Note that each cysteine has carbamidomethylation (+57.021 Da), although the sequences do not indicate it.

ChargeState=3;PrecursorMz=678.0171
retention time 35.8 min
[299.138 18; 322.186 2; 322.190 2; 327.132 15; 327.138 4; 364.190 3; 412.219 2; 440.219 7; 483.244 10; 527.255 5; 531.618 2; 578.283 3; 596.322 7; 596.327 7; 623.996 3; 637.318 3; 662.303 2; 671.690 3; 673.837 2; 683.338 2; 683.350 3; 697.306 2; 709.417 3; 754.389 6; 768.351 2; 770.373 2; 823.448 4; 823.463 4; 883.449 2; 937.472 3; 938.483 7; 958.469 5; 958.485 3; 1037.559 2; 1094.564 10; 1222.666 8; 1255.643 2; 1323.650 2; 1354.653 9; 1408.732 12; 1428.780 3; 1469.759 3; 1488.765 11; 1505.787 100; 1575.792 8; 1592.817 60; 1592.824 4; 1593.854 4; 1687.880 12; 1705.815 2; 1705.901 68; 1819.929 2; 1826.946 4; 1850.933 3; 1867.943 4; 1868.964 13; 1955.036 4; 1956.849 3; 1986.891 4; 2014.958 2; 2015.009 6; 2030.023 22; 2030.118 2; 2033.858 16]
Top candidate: YYLSPGEKGVDNLLNHGR
Certainty: 99%
Modified residues: none
Elemental formula: C90H138N26O28
Theoretical neutral mass: 2031.0174 Da
Explained intensity: 69%
Backbone bonds with an ion: 12 of 17
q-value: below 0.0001
Source protein: Porin family protein (D1631_16400, A0A3M7TJD5)
Position in protein: 94-111
Measured neutral mass: 2031.029 Da
Interpreted peaks: 483.244 -> y4 | 596.327 -> y5 | 709.417 -> y6 | 823.448 -> y7 | 938.483 -> y8 | 1037.559 -> y9 | 1222.666 -> y11 | 1408.732 -> y13 | 1505.787 -> y14 | 1592.817 -> y15 | 1705.901 -> y16 | 1868.964 -> y17 | 327.132 -> b2 | 440.219 -> b3 | 527.255 -> b4 | 1094.564 -> b10 | 1488.765 -> y14-NH3 | 1575.792 -> y15-NH3 | 1687.880 -> y16-H2O | 299.138 -> a2 | 412.219 -> a3 | 364.190 -> internal YLS

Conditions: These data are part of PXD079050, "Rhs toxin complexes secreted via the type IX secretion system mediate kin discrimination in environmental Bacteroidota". The biological source of the sample is Chryseobacterium nematophagum. Sample conditions: material: culture supernatant (secreted proteins); time: overnight culture; extract: TCA precipitation. Proteolytic enzyme: trypsin. Instrument of acquisition: timsTOF HT.